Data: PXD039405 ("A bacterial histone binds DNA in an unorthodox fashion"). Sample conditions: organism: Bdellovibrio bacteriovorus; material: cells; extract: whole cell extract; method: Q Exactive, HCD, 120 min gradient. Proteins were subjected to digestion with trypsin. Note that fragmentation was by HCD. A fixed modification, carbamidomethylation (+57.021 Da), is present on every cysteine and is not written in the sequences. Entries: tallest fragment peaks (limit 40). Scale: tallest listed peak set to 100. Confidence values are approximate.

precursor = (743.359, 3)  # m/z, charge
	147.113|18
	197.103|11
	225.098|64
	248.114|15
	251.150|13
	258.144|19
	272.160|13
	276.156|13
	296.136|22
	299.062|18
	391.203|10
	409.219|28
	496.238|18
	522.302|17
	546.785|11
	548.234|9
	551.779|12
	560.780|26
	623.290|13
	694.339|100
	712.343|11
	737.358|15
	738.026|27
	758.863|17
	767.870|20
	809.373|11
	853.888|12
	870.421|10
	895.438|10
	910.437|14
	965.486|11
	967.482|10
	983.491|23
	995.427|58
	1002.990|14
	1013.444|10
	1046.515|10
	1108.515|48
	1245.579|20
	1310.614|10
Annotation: 694.34 is y6; 225.10 is b2; 995.43 is y9; 1108.52 is y10; 409.22 is b4; 560.78 is b10^2+; 983.49 is b9; 296.14 is b3; 767.87 is b14^2+; 1245.58 is y11; 258.14 is y2-18; 496.24 is y4; 147.11 is y1; 758.86 is b14-18^2+; 522.30 is b5; 737.36 is precursor-18^3+; 910.44 is y16^2+; 276.16 is y2; 623.29 is y11^2+; 272.16 is internal SAI; 251.15 is internal LH; 853.89 is y15^2+; 551.78 is b10-18^2+; 197.10 is a2; 965.49 is b9-18; 809.37 is y7; 895.44 is b17^2+; 391.20 is b4-18; 870.42 is b8; 548.23 is internal PTGYE
Peptide matches:
- HSAIISTCLHLGEDPTGYEK 99%
PTMs: only the fixed ones
Elemental formula: C96H150N26O33S
Calculated mass: 2227.0579 Da
Explained intensity: 83%
Protein match: Asparaginase (B9G79_06840, A0A1Z3N788)
Residues: 140-159
Taxon: Bdellovibrio bacteriovorus
Precursor neutral mass: 2227.055 Da